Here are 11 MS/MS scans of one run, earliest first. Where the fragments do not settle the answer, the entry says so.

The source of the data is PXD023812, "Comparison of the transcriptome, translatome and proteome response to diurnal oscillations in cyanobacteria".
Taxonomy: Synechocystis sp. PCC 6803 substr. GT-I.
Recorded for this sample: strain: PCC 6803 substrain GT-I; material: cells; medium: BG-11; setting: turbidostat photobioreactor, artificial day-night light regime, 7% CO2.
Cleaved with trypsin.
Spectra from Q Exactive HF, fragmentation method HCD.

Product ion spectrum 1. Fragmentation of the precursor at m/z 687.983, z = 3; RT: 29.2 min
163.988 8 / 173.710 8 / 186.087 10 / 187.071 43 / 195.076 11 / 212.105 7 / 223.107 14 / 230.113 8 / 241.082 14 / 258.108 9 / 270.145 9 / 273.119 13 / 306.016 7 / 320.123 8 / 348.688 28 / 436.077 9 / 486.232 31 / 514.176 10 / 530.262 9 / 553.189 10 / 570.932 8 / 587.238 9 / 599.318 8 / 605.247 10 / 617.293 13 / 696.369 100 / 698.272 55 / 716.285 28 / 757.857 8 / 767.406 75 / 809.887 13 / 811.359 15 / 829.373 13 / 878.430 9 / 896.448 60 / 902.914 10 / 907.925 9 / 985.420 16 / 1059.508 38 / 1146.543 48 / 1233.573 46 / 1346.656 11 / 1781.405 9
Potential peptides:
* QEGESGQISSYEAPIHSS(fo)K (prob. 45%)
* QEGESGQISSYEAPIHS(fo)SK (prob. 45%)
Species: Synechocystis sp.
Labelled peaks (best match):
* 696.369 = y6
* 767.406 = y7
* 896.448 = y8
* 698.272 = b7-H2O
* 1146.543 = y10
* 1233.573 = y11
* 187.071 = int. EG
* 1059.508 = y9
* 486.232 = y4
* 716.285 = b7
* 348.688 = y6++
* 985.420 = b10-H2O
* 811.359 = b8-H2O
* 241.082 = b2-NH3
* 273.119 = int. SGQ
* 809.887 = y15++
* 829.373 = b8
* 617.293 = y11++
* 1346.656 = y12
* 514.176 = b5-NH3
* 186.087 = int. GQ
* 902.914 = y17++
* 258.108 = b2
* 530.262 = y9++
* 878.430 = y8-H2O
* 599.318 = y5
* 230.113 = a2
* 757.857 = y14-NH3++

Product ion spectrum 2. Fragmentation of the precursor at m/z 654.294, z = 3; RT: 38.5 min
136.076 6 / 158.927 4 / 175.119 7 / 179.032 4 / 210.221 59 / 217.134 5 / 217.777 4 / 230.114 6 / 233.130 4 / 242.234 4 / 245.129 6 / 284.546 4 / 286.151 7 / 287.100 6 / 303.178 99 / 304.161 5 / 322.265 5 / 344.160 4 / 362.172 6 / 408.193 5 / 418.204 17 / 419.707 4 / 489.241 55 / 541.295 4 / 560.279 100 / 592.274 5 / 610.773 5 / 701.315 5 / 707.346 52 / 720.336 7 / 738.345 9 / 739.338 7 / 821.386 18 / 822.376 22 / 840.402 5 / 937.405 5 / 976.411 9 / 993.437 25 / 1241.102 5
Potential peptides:
* FPYTTQTQ(deam)GNN(deam)FAADQR (prob. 75%)
* FPYTTQTQGN(deam)N(deam)FAADQR (prob. 15%)
* FPYTTQTQ(deam)GN(deam)NFAADQR (prob. 5%)
Species: Synechocystis sp.
Labelled peaks (best match):
* 560.279 = y5
* 303.178 = y2
* 489.241 = y4
* 707.346 = y6
* 993.437 = y9
* 822.376 = y7
* 821.386 = b7-H2O
* 418.204 = y3
* 738.345 = b6
* 976.411 = y9-NH3
* 720.336 = b6-H2O
* 175.119 = y1
* 286.151 = y2-NH3
* 362.172 = int. PYT
* 287.100 = int. GNN(deam)
* 230.114 = int. TQ
* 245.129 = b2
* 136.076 = immonium Y
* 408.193 = b3
* 217.134 = a2
* 592.274 = b5-H2O
* 344.160 = int. PYT-H2O

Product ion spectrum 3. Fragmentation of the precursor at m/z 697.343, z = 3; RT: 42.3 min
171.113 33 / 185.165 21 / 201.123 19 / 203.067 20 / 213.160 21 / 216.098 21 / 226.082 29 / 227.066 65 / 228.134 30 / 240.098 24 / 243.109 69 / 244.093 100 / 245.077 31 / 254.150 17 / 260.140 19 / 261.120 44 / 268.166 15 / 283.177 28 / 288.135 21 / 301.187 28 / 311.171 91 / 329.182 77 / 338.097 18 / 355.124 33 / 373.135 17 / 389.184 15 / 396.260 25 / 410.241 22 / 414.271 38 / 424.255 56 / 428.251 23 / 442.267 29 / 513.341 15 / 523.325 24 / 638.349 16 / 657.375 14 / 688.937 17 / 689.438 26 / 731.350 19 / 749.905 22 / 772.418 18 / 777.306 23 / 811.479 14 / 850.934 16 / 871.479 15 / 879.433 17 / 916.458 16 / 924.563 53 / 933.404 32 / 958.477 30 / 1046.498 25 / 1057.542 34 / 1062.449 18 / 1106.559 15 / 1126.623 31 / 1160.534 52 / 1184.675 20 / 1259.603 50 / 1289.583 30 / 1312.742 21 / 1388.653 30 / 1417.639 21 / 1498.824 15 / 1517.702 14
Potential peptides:
* LGGTIVNIRPYQADSN(deam)EQN (prob. 90%)
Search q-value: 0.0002 | Species: Synechocystis sp.
Labelled peaks:
* 244.093 = y2-NH3
* 311.171 = b4-H2O
* 329.182 = b4
* 243.109 = y2-H2O
* 424.255 = b5-H2O
* 924.563 = b9
* 261.120 = y2
* 414.271 = a5
* 171.113 = b2
* 228.134 = b3
* 442.267 = b5
* 301.187 = a4
* 523.325 = b6-H2O
* 428.251 = int. TIVN
* 749.905 = b14++
* 1312.742 = b12
* 1417.639 = y12-H2O
* 216.098 = int. GGT
* 1184.675 = b11
* 373.135 = y3-NH3
* 638.349 = b7-NH3
* 850.934 = b16++
* 389.184 = int. PYQ

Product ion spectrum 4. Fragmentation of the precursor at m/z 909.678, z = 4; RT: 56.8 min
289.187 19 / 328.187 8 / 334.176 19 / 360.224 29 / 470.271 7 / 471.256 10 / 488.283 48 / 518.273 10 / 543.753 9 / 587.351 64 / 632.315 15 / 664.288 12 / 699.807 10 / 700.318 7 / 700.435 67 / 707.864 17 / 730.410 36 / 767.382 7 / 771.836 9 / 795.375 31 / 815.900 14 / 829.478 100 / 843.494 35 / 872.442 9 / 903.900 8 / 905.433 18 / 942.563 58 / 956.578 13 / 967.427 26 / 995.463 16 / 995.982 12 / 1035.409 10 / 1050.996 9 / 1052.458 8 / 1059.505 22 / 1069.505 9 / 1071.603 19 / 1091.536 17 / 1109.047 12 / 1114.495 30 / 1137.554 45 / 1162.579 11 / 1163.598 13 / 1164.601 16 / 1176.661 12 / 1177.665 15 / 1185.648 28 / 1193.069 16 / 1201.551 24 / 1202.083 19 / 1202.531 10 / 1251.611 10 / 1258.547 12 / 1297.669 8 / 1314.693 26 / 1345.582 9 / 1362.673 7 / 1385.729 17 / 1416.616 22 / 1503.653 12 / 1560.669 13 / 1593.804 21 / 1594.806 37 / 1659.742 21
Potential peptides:
* FDRVNYN(deam)GFSGSASGVNTN(deam)NFAENELELVQAAAK (prob. 35%)
* FDRVNYN(deam)GFSGSASGVNTNN(deam)FAENELELVQAAAK (prob. 30%)
* FDRVNYN(deam)GFSGSASGVN(deam)TNNFAENELELVQAAAK (prob. 30%)
Species: Synechocystis sp.
Labelled peaks (best match):
* 829.478 = y8
* 700.435 = y7
* 587.351 = y6
* 942.563 = y9
* 488.283 = y5
* 1137.554 = y22-NH3++
* 795.375 = b6
* 1114.495 = b9
* 360.224 = y4
* 1185.648 = y11
* 967.427 = b8
* 1314.693 = y12
* 1416.616 = b13
* 1659.742 = b16
* 289.187 = y3
* 1071.603 = y10
* 1385.729 = y13
* 632.315 = b5
* 1560.669 = b15
* 1503.653 = b14
* 1258.547 = b11
* 664.288 = b12-H2O++
* 471.256 = y5-NH3
* 699.807 = b13-H2O++
* 518.273 = b4
* 1345.582 = b12
* 771.836 = b15-H2O++
* 1052.458 = b20++
* 1297.669 = y12-NH3
* 767.382 = a6

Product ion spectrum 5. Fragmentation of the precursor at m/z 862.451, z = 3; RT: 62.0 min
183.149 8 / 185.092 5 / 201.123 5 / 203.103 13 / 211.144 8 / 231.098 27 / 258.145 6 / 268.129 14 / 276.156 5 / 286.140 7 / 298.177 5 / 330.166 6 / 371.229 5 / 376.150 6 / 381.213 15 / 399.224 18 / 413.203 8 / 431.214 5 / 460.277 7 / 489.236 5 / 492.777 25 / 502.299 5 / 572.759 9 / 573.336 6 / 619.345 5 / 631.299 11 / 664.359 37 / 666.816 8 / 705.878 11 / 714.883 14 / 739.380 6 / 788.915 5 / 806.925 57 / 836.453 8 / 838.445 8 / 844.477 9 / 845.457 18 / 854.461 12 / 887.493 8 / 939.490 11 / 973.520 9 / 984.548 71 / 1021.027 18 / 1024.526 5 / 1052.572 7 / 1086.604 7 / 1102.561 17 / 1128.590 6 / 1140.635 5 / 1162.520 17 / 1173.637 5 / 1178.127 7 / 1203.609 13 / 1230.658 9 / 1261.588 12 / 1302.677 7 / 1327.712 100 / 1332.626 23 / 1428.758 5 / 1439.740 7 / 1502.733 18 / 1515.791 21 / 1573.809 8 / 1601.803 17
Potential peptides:
* TEVTLPYDIIHVTPPMSAPDFIK isolated at M+1 (prob. 90%)
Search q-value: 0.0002 | Species: Synechocystis sp.
Labelled peaks:
* 231.098 = b2
* 1021.027 = y18++
* 1102.561 = y10
* 203.103 = a2
* 1203.609 = y11
* 413.203 = b4-H2O
* 1439.740 = y13
* 1302.677 = y12
* 330.166 = b3
* 619.345 = y5
* 431.214 = b4

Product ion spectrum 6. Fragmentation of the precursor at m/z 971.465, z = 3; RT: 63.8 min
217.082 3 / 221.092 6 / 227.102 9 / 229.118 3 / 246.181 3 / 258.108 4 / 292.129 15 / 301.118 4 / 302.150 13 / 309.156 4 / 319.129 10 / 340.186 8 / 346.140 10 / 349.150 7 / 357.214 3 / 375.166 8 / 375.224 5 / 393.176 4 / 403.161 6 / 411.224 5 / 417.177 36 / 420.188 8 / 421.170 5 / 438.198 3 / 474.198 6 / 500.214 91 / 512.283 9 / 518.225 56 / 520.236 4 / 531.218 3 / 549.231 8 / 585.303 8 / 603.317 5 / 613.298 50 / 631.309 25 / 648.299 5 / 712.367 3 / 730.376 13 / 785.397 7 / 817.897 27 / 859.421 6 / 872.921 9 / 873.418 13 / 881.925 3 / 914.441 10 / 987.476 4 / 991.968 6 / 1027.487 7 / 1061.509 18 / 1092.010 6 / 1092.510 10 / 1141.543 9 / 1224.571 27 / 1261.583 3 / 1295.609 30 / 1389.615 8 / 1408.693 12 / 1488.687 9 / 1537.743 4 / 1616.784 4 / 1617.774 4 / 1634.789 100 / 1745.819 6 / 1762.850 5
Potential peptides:
* (+26)-AGFDTLVEAGYQPELAYFEC(cam)LHEVK (prob. 90%)
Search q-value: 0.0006 | Species: Synechocystis sp.
Labelled peaks:
* 1634.789 = y13
* 500.214 = b5-H2O
* 518.225 = b5
* 613.298 = b6-H2O
* 417.177 = b4
* 1295.609 = y10
* 817.897 = y13++
* 1224.571 = y9
* 631.309 = b6
* 1061.509 = y8
* 292.129 = int. YQ
* 730.376 = b7
* 873.418 = y14-NH3++
* 302.150 = b3
* 1408.693 = y11
* 1092.510 = y18++ isotope
* 914.441 = y7
* 512.283 = y4
* 872.921 = y14-H2O++
* 227.102 = int. PE
* 1141.543 = y19++
* 420.188 = int. AGYQ
* 340.186 = int. PEL
* 349.150 = int. GYQ
* 785.397 = y6
* 1027.487 = y17++
* 859.421 = b8
* 991.968 = y16++
* 221.092 = int. GY
* 1092.010 = y18++
* 1745.819 = y14-NH3
* 421.170 = int. GFDT
* 411.224 = int. PELA
* 1762.850 = y14
* 375.224 = y3
* 603.317 = a6
* 1537.743 = y12
* 1617.774 = b15
* 258.108 = int. EAG
* 987.476 = b10
* 1616.784 = y13-H2O
* 1261.583 = b12-NH3
* 357.214 = y3-H2O
* 229.118 = int. VE
* 712.367 = b7-H2O
* 246.181 = y2
* 217.082 = int. DT
* 881.925 = y14++

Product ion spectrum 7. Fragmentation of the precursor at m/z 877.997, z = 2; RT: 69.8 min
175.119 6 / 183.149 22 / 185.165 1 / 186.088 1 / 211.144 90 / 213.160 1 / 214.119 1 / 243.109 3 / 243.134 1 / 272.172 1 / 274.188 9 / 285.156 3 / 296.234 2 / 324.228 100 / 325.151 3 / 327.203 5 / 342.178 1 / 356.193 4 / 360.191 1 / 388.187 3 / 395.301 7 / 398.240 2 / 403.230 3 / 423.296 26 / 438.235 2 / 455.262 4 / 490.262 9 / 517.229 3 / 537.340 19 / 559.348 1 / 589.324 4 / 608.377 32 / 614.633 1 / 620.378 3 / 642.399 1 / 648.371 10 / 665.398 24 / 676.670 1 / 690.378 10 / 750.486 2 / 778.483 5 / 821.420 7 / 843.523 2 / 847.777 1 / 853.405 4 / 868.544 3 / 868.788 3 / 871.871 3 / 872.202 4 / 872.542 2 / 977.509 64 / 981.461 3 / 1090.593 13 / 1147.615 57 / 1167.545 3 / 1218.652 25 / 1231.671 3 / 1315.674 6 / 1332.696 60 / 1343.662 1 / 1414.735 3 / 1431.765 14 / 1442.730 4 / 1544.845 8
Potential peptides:
* (+26)-IALVNAGIVGMTVSEVR (prob. 90%)
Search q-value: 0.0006 | Species: Synechocystis sp.
Labelled peaks:
* 324.228 = b3
* 211.144 = b2
* 977.509 = y9
* 1332.696 = y13
* 1147.615 = y11
* 608.377 = b6
* 423.296 = b4
* 1218.652 = y12
* 665.398 = b7
* 183.149 = a2
* 537.340 = b5
* 1431.765 = y14
* 1090.593 = y10
* 690.378 = y6
* 648.371 = b7-NH3
* 274.188 = y2
* 490.262 = y4
* 1544.845 = y15
* 395.301 = a4
* 821.420 = y7
* 175.119 = y1
* 1315.674 = y13-NH3
* 778.483 = b8
* 327.203 = int. LVN
* 356.193 = int. NAGI
* 1414.735 = y14-NH3
* 403.230 = y3
* 285.156 = int. VNA
* 243.109 = int. NAG
* 750.486 = a8
* 398.240 = int. ALVN
* 296.234 = a3
* 214.119 = int. VN
* 342.178 = int. VNAG
* 185.165 = int. LV-CO
* 213.160 = int. LV
* 186.088 = int. NA

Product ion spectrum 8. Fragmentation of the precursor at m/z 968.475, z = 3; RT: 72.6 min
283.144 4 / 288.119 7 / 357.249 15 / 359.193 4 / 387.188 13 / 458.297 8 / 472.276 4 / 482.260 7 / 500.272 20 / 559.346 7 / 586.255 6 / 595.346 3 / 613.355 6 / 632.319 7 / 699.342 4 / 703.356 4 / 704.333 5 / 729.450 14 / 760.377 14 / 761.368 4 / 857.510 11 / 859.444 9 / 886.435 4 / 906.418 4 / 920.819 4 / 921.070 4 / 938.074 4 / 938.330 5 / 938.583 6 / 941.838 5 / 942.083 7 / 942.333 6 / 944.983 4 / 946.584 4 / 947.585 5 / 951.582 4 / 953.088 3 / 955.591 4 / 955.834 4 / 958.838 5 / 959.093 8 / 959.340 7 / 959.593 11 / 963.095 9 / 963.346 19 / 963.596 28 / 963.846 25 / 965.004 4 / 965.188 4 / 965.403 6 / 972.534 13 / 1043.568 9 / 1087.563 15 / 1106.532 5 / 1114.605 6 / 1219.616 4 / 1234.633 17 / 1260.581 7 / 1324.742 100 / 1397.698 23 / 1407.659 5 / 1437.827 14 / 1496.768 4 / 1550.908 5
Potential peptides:
* SVN(deam)GGFDLLGNANFVYFDDGAGITTPLK (prob. 60%)
* SVNGGFDLLGN(deam)ANFVYFDDGAGITTPLK (prob. 10%)
* SVNGGFDLLGNAN(deam)FVYFDDGAGITTPLK (prob. 5%)
Labelled peaks (best match):
* 1397.698 = y13
* 1234.633 = y12
* 1087.563 = y11
* 357.249 = y3
* 729.450 = y7
* 972.534 = y10
* 857.510 = y9
* 458.297 = y4
* 559.346 = y5
* 1260.581 = b13
* 1407.659 = b14
* 1496.768 = y14
* 699.342 = y13++
* 886.435 = b9-H2O

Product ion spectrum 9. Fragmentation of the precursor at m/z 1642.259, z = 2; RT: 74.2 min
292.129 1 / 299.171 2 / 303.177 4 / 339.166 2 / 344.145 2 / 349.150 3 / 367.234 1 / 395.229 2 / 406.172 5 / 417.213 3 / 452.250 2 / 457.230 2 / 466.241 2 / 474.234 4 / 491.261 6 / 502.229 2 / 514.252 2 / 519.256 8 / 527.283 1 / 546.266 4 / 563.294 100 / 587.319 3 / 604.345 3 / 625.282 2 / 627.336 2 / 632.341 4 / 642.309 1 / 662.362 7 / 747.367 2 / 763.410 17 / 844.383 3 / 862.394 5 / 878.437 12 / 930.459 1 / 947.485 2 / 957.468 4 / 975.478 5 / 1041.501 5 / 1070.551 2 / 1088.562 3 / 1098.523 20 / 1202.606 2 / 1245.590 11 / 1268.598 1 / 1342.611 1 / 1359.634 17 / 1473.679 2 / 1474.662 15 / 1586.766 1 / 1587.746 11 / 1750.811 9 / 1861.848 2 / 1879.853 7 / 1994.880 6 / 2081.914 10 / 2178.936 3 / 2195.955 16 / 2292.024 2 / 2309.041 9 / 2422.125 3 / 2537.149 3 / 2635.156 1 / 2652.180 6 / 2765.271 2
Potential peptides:
* GYQGLIDDLLNSDEYLN(deam)NFGYDTVPYQR (prob. 99%)
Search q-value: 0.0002 | Species: Synechocystis sp.
Labelled peaks:
* 563.294 = y4
* 1098.523 = y9
* 763.410 = y6
* 1359.634 = y11
* 2195.955 = y18
* 1474.662 = y12
* 878.437 = y7
* 1245.590 = y10
* 1587.746 = y13
* 2081.914 = y17
* 1750.811 = y14
* 2309.041 = y19
* 519.256 = b5
* 662.362 = y5
* 1879.853 = y15
* 2652.180 = y22
* 1994.880 = y16
* 491.261 = a5
* 1041.501 = y8
* 975.478 = b9
* 406.172 = b4
* 862.394 = b8
* 546.266 = y4-NH3
* 957.468 = b9-H2O
* 303.177 = y2
* 632.341 = b6
* 2178.936 = y18-NH3
* 844.383 = b8-H2O
* 2422.125 = y20
* 1088.562 = b10
* 2537.149 = y21
* 349.150 = b3
* 604.345 = a6
* 466.241 = y3
* 344.145 = int. IDD
* 2765.271 = y23
* 457.230 = int. LIDD
* 299.171 = int. QGL
* 1070.551 = b10-H2O
* 747.367 = b7
* 947.485 = a9
* 1861.848 = y15-H2O
* 502.229 = b5-NH3
* 1202.606 = b11
* 2292.024 = y19-NH3
* 2635.156 = y22-NH3
* 292.129 = int. YQ
* 1342.611 = y11-NH3

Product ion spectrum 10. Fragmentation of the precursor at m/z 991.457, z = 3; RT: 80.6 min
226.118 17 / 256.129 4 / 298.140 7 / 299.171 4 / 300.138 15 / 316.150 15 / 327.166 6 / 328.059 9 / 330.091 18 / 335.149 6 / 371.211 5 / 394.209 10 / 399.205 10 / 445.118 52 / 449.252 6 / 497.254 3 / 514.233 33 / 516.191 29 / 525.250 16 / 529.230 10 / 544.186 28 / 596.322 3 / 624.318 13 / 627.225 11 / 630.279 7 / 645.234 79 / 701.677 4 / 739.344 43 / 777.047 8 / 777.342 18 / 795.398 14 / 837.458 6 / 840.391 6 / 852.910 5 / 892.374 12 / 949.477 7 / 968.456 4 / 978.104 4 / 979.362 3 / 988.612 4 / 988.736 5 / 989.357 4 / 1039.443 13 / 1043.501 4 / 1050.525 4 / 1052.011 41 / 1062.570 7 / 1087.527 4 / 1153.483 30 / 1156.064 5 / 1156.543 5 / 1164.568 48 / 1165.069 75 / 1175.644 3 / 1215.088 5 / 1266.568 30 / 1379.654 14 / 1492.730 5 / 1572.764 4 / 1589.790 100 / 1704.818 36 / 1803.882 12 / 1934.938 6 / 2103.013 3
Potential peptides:
* C(pyrocam)WDVTPGAPAMVDPLLLNFDFTGHC(cam)R (prob. 75%)
Labelled peaks:
* 1589.790 = y13
* 645.234 = b5
* 1165.069 = y21++ isotope
* 445.118 = b3
* 1164.568 = y21++
* 1052.011 = y18++
* 1704.818 = y14
* 514.233 = int. PAMVD
* 1153.483 = y9
* 1266.568 = y10
* 516.191 = a4
* 544.186 = b4
* 777.342 = y6
* 330.091 = b2
* 226.118 = int. PGA
* 525.250 = int. PGAPAM
* 300.138 = int. PAM
* 316.150 = int. DVT
* 795.398 = y13++
* 1379.654 = y11
* 1039.443 = y8
* 1803.882 = y15
* 892.374 = y7
* 627.225 = b5-H2O
* 399.205 = int. PAMV
* 394.209 = int. PGAPA
* 529.230 = y4
* 630.279 = y5
* 298.140 = int. DVT-H2O
* 327.166 = int. TPGA
* 1934.938 = y16
* 335.149 = y2
* 1492.730 = y12
* 852.910 = y14++
* 1215.088 = y22++
* 256.129 = int. TPG
* 1572.764 = y13-NH3
* 1087.527 = y19++
* 1043.501 = y18-NH3++
* 2103.013 = y18

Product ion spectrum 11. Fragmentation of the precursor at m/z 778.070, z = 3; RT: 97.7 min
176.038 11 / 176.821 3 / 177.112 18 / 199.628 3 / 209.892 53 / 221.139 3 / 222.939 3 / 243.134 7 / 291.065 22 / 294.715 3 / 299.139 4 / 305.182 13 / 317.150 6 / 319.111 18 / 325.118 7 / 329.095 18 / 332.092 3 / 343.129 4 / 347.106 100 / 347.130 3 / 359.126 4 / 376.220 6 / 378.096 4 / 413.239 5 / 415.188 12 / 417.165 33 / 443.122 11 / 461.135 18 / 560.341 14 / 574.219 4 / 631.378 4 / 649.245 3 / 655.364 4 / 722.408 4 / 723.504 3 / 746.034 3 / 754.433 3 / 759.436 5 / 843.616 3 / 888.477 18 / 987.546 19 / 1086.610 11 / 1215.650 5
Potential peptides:
* (fo)-M(ox)DSTLGLEIIEVVEQAAIASAK (prob. 85%)
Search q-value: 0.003 | Species: Synechocystis sp.
Labelled peaks:
* 291.065 = b2
* 987.546 = y10
* 461.135 = b4-H2O
* 888.477 = y9
* 560.341 = y6
* 305.182 = y3
* 176.038 = b1
* 1086.610 = y11
* 376.220 = y4
* 1215.650 = y12
* 759.436 = y8
* 413.239 = int. LGLE
* 574.219 = b5-H2O
* 631.378 = y7
* 378.096 = b3
* 649.245 = b6